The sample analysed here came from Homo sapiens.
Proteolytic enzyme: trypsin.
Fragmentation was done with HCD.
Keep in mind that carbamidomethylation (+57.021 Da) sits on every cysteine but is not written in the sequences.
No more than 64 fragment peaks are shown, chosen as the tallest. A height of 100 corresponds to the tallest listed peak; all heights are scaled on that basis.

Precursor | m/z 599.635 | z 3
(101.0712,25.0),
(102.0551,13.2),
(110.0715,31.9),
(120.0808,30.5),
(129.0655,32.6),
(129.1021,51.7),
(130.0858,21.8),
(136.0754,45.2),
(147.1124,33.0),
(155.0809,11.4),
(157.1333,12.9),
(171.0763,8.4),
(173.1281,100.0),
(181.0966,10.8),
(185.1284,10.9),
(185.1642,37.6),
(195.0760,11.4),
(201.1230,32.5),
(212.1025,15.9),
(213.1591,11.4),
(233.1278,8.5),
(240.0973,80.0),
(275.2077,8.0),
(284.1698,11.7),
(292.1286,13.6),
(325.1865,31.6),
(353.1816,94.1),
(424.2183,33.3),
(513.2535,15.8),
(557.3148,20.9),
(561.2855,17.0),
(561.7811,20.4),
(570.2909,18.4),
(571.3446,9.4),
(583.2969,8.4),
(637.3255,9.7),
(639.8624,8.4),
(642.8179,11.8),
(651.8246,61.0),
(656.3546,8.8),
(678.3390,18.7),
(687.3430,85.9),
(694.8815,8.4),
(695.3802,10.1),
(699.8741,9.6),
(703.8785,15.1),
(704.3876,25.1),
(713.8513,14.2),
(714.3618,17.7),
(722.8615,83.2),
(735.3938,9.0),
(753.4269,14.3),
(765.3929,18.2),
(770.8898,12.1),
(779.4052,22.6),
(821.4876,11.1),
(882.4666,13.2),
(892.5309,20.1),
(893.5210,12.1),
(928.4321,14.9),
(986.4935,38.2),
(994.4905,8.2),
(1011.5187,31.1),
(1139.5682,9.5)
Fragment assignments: 353.1816 = b3; 687.3430 = y11^2; 722.8615 = y12^2; 240.0973 = b2; 651.8246 = y10^2; 129.1021 = y1-H2O; 136.0754 = imm(Y); 424.2183 = b4; 147.1124 = y1; 110.0715 = imm(H); 325.1865 = a3; 1011.5187 = y8; 101.0712 = imm(Q); 779.4052 = y13^2; 130.0858 = y1-NH3; 561.7811 = y9-NH3^2; 678.3390 = y11-H2O^2; 570.2909 = y9^2; 561.2855 = y9-H2O^2; 212.1025 = a2; 753.4269 = y6; 713.8513 = y12-H2O^2; 292.1286 = int YQ; 882.4666 = y7; 102.0551 = imm(E); 157.1333 = int LA-CO; 770.8898 = y13-NH3^2; 642.8179 = y10-H2O^2; 284.1698 = y2; 185.1284 = int LA; 1139.5682 = y9; 994.4905 = y8-NH3
Interpretation: (-17.03)-QQLAAYQEEAERLHK
Posterior probability: 0.99
PTMs: cyclisation to pyroglutamate on the N-terminus
Formula: C78H121N23O26
Theoretical neutral mass: 1795.8853 Da
Bond coverage: 10 of 14
Protein match: Homer protein homolog 1 (HOMER1, Q86YM7)
Position in protein: 213-227
Organism: Homo sapiens
Residues whose order the peaks leave open: Q1-Q2, A10-L13